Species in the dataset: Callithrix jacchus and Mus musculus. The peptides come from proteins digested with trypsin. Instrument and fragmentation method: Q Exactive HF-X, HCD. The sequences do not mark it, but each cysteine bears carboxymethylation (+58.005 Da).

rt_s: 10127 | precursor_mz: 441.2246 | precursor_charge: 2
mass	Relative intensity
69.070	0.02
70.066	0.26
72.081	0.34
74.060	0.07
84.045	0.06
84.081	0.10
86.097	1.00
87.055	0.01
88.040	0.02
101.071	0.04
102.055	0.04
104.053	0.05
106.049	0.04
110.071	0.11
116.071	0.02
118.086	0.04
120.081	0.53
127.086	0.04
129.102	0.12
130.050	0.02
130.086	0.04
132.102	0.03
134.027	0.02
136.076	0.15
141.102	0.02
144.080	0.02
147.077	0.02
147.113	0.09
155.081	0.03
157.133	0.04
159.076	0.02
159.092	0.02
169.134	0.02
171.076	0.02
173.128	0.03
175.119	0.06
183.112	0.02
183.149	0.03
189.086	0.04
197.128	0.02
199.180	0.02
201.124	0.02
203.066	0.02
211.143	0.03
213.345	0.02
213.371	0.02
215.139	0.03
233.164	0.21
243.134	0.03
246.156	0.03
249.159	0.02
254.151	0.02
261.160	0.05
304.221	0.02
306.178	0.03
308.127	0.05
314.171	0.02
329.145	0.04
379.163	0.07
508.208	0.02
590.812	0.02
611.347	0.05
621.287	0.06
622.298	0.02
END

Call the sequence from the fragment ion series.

A precursor at m/z 441.2246 with charge 2+ means a neutral mass of 880.435 Da.

y series, read from the C-terminus, starting from water plus a proton (19.018):
y1 147.113: +128.095 = K
y2 308.127: +161.014 = C(+58.01)
y3 379.163: +71.036 = A
y4 508.208: +129.045 = E
y5 621.287: +113.079 = L/I
MH+ minus the last y ion: 260.15 = a gap consistent with F + L/I

Result: [gap 260.15]LEACK, incomplete where a mass is shown. I and L are not distinguished.

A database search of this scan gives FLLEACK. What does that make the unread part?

FL accounts for the 260.15 gap (calc. 260.152).
The peptide's calculated mass is 880.436 Da.

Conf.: 0.95
Interpreted peaks:
86.097 → imm L/I
120.081 → imm F
233.164 → a2+
129.102 → y1-H2O+
84.081 → imm K-NH3
147.113 → y1+
379.163 → y3+
621.287 → y5+
84.045 → imm E-H2O
261.160 → b2+
308.127 → y2+
130.086 → y1-NH3+
102.055 → imm E
243.134 → LE internal
215.139 → LE-CO internal
314.171 → LEA internal
508.208 → y4+